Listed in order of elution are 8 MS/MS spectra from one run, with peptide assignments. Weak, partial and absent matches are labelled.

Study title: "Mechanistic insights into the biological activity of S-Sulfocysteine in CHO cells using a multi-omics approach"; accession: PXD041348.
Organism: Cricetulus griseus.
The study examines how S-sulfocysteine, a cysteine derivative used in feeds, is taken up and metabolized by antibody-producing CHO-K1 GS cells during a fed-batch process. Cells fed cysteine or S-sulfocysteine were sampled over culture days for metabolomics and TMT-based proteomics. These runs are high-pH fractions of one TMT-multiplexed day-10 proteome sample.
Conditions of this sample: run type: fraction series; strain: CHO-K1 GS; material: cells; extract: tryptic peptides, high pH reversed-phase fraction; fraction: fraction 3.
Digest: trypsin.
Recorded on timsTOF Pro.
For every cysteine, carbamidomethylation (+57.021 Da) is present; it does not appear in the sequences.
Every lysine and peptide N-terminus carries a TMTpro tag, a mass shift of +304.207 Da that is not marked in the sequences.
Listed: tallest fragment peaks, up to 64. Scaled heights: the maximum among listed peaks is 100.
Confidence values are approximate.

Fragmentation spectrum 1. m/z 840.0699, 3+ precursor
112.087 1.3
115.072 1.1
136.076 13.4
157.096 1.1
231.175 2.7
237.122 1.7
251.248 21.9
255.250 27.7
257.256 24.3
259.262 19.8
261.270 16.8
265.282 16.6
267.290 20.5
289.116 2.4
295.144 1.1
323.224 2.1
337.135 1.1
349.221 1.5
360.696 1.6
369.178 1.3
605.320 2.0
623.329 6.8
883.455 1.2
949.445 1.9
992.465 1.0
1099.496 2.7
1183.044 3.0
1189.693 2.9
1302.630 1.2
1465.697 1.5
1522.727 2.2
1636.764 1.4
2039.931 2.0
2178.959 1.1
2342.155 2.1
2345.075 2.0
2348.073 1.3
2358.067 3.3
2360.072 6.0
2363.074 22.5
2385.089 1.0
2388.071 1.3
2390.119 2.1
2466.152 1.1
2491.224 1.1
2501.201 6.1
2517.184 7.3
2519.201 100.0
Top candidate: SSGSPYGGGYGSGGGSGGYGSRRF [60%]; something unlisted [40%]
Measured neutral mass: 2517.188 Da
What each peak is:
112.087  R-NH3 immonium
136.076  Y immonium
605.320  b4-H2O
623.329  b4
883.455  b6
2039.931  y22
2178.959  b22-H2O

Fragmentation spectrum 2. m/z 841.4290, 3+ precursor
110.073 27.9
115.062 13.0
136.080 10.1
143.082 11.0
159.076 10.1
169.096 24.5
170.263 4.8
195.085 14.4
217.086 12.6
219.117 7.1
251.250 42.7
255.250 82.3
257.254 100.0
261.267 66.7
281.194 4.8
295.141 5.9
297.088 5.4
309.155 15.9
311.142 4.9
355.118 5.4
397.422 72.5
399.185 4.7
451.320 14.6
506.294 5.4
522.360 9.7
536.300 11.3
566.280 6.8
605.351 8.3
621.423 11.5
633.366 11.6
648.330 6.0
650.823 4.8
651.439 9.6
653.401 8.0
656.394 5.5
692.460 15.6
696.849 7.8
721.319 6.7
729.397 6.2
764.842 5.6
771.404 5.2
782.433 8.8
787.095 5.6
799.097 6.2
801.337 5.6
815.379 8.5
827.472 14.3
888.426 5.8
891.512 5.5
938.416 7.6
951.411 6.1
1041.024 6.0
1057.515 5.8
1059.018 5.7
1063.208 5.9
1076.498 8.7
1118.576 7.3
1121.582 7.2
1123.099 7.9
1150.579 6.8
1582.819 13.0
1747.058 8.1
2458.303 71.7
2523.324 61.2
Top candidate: TVYGGGCSEM[Oxidation]LM[Oxidation]AHAVAK [90%]
Formula: C95[13C]14H178N24[15N]4O33S3
Monoisotopic mass: 2521.2624 Da
Measured neutral mass: 2521.265 Da
What each peak is:
110.073  H immonium
451.320  y1
522.360  y2
621.423  y3
692.460  y4
782.433  b5
951.411  b15²⁺
1059.018  y17²⁺

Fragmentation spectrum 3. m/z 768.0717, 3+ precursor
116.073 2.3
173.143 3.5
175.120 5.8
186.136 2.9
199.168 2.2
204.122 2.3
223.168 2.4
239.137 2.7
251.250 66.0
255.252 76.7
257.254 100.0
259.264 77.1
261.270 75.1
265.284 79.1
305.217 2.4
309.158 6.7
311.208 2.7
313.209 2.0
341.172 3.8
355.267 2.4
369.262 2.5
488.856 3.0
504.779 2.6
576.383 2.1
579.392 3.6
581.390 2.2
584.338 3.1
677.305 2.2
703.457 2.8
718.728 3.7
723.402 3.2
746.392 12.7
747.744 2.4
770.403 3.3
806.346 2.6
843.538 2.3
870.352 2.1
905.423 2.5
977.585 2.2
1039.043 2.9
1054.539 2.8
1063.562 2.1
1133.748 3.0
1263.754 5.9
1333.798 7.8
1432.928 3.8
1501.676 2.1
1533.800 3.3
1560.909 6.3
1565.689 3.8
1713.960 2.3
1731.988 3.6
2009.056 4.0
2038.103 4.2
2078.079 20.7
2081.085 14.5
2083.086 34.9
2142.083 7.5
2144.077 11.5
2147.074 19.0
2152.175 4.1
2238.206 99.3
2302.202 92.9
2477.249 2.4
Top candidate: KPGLEEAVESTCAM[Oxidation]R [90%]
Formula: C84[13C]14H166N22[15N]4O32S2
Monoisotopic mass: 2301.1954 Da
Measured neutral mass: 2301.193 Da
What each peak is:
175.120  y1
305.217  intact tag
369.262  b1²⁺
677.305  y6-CH4SO
806.346  y7-CH4SO
870.352  y7
1333.798  b7
1565.689  y14
1731.988  b11-H2O
2302.202  precursor

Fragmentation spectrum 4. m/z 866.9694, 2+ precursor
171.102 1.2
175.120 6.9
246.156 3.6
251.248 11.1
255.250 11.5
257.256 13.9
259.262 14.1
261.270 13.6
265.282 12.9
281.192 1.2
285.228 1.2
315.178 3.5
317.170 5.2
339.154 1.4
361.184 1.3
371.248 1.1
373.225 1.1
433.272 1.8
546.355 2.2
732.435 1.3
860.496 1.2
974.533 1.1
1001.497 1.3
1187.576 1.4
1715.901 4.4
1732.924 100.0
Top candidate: QIWQNLGLDDAR [90%]
Formula: C70[13C]7H122N20[15N]2O23
Monoisotopic mass: 1731.9229 Da
Measured neutral mass: 1731.924 Da
What each peak is:
175.120  y1
246.156  y2
361.184  y3
433.272  b1
546.355  b2
732.435  b3
860.496  b4
974.533  b5
1001.497  y9
1187.576  y10
1732.924  precursor

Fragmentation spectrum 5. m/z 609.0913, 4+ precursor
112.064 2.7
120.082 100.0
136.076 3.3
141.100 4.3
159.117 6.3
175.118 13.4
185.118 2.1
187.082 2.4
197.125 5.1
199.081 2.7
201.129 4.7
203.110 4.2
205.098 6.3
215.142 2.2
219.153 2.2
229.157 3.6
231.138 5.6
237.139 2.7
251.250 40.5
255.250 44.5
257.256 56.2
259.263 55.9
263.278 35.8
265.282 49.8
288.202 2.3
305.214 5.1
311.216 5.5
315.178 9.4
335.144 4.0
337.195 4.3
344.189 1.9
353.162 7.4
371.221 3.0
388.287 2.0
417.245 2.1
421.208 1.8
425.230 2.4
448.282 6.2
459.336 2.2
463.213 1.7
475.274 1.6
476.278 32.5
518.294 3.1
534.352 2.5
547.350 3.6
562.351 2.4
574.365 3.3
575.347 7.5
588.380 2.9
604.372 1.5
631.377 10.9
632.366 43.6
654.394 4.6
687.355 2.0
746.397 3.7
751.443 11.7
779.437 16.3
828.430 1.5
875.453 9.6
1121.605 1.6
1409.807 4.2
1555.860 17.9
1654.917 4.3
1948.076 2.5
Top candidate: GNVGFVFTKEDLTEIR [90%]
Formula: C98[13C]14H179N23[15N]4O32
Monoisotopic mass: 2432.3561 Da
Measured neutral mass: 2432.336 Da
What each peak is:
120.082  F immonium
175.118  y1
288.202  y2
305.214  intact tag
417.245  y3
448.282  a2
476.278  b2
518.294  y4
547.350  a3
575.347  b3
604.372  a4
631.377  y5
632.366  b4
746.397  y6
751.443  a5
779.437  b5
875.453  y7
1121.605  b15-NH3²⁺
1555.860  y10
1654.917  y11

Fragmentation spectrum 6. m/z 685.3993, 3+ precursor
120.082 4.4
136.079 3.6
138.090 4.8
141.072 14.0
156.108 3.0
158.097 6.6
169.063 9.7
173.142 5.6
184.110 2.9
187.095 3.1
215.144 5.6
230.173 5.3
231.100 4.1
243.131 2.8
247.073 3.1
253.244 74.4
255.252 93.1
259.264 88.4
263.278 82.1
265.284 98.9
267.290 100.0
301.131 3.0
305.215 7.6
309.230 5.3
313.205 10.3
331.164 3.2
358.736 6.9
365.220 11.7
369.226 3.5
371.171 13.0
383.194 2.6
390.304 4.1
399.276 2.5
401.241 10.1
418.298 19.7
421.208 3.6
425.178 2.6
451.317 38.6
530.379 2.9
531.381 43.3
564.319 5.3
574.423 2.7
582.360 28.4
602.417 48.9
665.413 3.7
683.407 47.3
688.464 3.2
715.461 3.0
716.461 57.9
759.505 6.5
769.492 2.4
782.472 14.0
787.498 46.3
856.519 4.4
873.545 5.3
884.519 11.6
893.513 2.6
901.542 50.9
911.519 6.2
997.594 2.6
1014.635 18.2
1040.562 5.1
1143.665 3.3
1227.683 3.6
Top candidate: LLANANLEEVTMK [99%]
Formula: C78[13C]14H158N18[15N]4O27S
Monoisotopic mass: 2053.1739 Da
Measured neutral mass: 2053.176 Da
What each peak is:
305.215  intact tag
390.304  a1
418.298  b1
451.317  y1
531.381  b2
574.423  a3
582.360  y2
602.417  b3
683.407  y3
688.464  a4
716.461  b4
759.505  a5
769.492  b5-H2O
782.472  y4
787.498  b5
873.545  a6
884.519  b6-NH3
893.513  y5-H2O
901.542  b6
911.519  y5
997.594  b7-NH3
1014.635  b7
1040.562  y6
1143.665  b8

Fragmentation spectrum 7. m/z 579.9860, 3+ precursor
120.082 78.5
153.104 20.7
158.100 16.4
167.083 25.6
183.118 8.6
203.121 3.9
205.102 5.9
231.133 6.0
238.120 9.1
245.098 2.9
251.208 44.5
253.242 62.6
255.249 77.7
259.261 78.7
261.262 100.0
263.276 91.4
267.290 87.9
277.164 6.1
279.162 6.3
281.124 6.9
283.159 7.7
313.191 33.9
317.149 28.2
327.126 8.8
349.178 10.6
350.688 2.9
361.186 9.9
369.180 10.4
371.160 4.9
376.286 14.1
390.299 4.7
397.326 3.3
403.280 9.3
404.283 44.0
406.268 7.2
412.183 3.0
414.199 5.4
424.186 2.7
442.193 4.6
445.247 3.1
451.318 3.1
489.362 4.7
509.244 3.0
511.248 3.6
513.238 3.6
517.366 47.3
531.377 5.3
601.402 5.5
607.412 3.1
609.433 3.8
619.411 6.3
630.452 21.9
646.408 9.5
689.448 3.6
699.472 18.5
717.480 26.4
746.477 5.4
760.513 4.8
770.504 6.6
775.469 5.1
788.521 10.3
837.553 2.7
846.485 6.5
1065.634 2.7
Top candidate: VIISAPSADAPM[Oxidation]FV [75%]; VILSAPSADAPM[Oxidation]FV [25%]
Mass alone cannot separate the I and L versions.
Measured neutral mass: 1736.936 Da
What each peak is (top candidate):
120.082  F immonium
376.286  a1
404.283  b1
442.193  internal PSADA
445.247  y4-CH4SO
509.244  y4
517.366  b2
630.452  b3
699.472  b4-H2O
717.480  b4
770.504  b5-H2O
788.521  b5

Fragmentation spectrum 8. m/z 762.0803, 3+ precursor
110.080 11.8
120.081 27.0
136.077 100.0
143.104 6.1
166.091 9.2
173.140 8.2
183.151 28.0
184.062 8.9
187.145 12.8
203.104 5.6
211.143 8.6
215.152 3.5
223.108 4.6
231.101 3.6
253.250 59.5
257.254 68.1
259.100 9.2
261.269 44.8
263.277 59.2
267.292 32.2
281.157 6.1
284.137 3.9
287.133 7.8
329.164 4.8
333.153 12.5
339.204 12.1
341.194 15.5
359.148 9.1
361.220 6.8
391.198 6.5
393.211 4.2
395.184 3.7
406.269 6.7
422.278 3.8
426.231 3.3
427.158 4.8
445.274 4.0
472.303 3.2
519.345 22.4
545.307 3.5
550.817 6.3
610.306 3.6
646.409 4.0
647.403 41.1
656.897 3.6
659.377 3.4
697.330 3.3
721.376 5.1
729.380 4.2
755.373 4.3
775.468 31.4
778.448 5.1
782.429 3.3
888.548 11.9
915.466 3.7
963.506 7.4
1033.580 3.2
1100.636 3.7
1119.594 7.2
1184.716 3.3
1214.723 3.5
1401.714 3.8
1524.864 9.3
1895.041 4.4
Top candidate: TIQQLETLLGEPLQSYF [90%]
Formula: C99[13C]7H167N21[15N]2O32
Monoisotopic mass: 2283.2323 Da
Measured neutral mass: 2283.219 Da
What each peak is:
120.081  F immonium
136.077  Y immonium
339.204  internal PLQ
406.269  b1
519.345  b2
647.403  b3
775.468  b4
888.548  b5
1100.636  b7-H2O